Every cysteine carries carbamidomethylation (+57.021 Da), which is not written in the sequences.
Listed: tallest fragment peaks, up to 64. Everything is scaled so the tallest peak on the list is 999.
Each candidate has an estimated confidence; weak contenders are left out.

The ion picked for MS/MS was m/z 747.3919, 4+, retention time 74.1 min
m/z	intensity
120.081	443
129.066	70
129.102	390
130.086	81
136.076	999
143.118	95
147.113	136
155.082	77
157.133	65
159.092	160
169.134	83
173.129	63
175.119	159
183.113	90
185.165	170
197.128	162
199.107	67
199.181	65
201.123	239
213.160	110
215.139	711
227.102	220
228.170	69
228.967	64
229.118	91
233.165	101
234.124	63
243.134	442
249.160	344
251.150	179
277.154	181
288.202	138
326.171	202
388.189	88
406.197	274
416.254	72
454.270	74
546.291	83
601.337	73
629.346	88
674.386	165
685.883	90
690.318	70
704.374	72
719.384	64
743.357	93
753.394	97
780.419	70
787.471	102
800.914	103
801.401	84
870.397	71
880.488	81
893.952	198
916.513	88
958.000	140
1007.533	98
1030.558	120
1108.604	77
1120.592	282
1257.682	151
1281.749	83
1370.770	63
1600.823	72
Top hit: EIYIEVPEVKWDDIGGLNEIKEELR [near certain, 99%]
Modifications: none
Precursor error: +1.7 ppm
Explained intensity: 67%
Backbone bonds with an ion: 17 of 24
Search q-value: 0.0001
Marked peaks:
136.076: imm. Y
159.092: imm. W
169.134: int VP-CO
175.119: y1
197.128: int VP
199.107: int PE-CO
201.123: int EV-CO
215.139: a2
227.102: int PE
228.170: int VK
229.118: int EV
243.134: b2
249.160: int IY-CO
277.154: int IY
288.202: y2
326.171: int EVP
388.189: b3-H2O
406.197: b3
454.270: int PEVK
546.291: y4
629.346: y11++
674.386: y5
685.883: y12++
780.419: y20+++
787.471: y6
800.914: y14++
893.952: b15++
916.513: y7
958.000: y16++
1007.533: y17++
1030.558: y8
1120.592: y19++
1257.682: y11
1370.770: y12
1600.823: y14

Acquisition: The sample: organism: Metallosphaera javensis; material: whole cells; treatment: none (host monoculture). Cleaved with trypsin. Fragmentation: HCD; instrument: Orbitrap Exploris 480.